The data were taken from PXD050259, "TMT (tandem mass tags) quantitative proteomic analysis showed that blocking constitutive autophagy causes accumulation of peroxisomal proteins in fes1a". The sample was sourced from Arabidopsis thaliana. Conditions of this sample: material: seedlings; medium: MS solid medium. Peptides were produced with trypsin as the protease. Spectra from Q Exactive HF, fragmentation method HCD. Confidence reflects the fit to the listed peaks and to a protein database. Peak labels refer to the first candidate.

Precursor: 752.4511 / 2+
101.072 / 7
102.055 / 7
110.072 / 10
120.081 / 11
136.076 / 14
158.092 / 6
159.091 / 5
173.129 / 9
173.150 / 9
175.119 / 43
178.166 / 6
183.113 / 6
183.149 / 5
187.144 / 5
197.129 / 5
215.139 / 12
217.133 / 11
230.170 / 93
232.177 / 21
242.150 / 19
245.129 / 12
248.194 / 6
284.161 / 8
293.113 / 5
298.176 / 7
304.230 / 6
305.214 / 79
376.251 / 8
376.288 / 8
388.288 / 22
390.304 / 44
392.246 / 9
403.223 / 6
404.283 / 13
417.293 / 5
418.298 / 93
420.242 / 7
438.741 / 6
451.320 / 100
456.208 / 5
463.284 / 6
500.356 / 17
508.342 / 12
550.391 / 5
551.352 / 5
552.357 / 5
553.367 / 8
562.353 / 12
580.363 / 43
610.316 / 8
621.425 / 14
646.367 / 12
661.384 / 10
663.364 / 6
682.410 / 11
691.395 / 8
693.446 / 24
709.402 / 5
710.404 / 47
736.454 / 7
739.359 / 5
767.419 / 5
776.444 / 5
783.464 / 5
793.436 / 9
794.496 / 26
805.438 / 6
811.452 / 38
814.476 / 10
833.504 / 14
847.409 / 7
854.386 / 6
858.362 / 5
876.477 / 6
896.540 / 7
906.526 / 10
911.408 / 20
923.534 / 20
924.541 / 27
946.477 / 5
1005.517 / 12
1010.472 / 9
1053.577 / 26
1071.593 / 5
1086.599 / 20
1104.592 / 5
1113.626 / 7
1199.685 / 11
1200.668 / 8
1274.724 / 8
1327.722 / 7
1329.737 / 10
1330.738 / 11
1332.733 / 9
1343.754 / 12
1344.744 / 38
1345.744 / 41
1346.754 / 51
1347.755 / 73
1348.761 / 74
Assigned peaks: y1+ = 451.320; b1+ = 418.298; cleaved tag = 305.214; b3+ = 710.404; a1+ = 390.304; y2+ = 580.363; b4+ = 811.452; b5+ = 924.541; b6+ = 1053.577; y4+ = 794.496; y3+ = 693.446; y6+ = 1086.599; y5+ = 923.534; Imm-Y = 136.076; y2-H2O+ = 562.353; a3+ = 682.410; b5-H2O+ = 906.526; b4-H2O+ = 793.436; a2+ = 553.367; Imm-E = 102.055; a5+ = 896.540
Call: [+304.2071]-LYETLEK[+304.2071], probability 0.99
Elemental formula: C57[13C]14H116N10[15N]4O20; Calculated mass: 1502.8841 Da; Error: +2.3 ppm; Matched intensity: 39%; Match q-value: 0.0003; Taxon: Arabidopsis thaliana; Observed mass: 1502.888 Da; Stretches of unproven order: none
Probably co-isolated: [+304.2071]-SGLENAEVLIR, 2+, precursor 752.94. Ions: y1+ = 175.119; y4+ = 500.356; b4+ = 691.395; b5+ = 805.438; y7+ = 814.476; b6+ = 876.477; b7+ = 1005.517; b8+ = 1104.592; y10+ = 1113.626